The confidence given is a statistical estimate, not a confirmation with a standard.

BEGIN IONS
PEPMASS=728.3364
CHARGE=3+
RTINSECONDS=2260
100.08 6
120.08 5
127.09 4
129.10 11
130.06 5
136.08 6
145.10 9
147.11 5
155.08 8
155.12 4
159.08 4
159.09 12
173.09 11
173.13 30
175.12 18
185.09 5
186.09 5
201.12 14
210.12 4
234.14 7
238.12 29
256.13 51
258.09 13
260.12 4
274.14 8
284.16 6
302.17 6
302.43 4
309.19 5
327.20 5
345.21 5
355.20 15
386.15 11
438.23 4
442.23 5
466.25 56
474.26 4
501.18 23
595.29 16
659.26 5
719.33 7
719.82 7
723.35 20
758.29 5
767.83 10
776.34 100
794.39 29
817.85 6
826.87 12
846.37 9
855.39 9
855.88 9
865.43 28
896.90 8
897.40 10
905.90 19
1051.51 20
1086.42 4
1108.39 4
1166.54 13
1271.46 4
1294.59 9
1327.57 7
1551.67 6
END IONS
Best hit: ATTVTGTPC(+57.02)QDWAAQEPH(+57.02)R
Confidence: 0.75
Other possibilities: nothing close
Precursor neutral mass: 2181.987 Da
Identified fragments:
| m/z | ion |
|---|---|
| 145.10 | a2+ |
| 155.08 | b2-H2O+ |
| 159.08 | internal TG |
| 159.09 | imm(W) |
| 173.09 | b2+ |
| 173.13 | internal TV-CO |
| 175.12 | y1+ |
| 201.12 | internal TV |
| 256.13 | b3-H2O+ |
| 258.09 | internal PC(+57.02) |
| 260.12 | internal TGT |
| 274.14 | b3+ |
| 284.16 | internal TTV-H2O |
| 302.17 | internal TTV |
| 355.20 | b4-H2O+ |
| 386.15 | internal PC(+57.02)Q |
| 466.25 | y3+ |
| 474.26 | b5+ |
| 501.18 | internal PC(+57.02)QD |
| 595.29 | y4+ |
| 723.35 | y5+ |
| 758.29 | internal PC(+57.02)QDWA |
| 767.83 | y12-NH3++ |
| 776.34 | y12++ |
| 794.39 | y6+ |
| 817.85 | y13-H2O++ |
| 826.87 | y13++ |
| 846.37 | y14-H2O++ |
| 855.39 | y14++ |
| 865.43 | y7+ |
| 896.90 | y15-H2O++ |
| 897.40 | y15-NH3++ |
| 905.90 | y15++ |
| 1051.51 | y8+ |
| 1166.54 | y9+ |
| 1294.59 | y10+ |
| 1551.67 | y12+ |

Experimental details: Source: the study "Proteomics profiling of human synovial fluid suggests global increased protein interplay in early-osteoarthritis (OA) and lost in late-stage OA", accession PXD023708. The biological material was derived from Homo sapiens. The sample: material: synovial fluid; clinical group: knee osteoarthritis. Peptides were produced with trypsin as the protease. MS2 spectra: HCD, acquired on Q Exactive HF-X.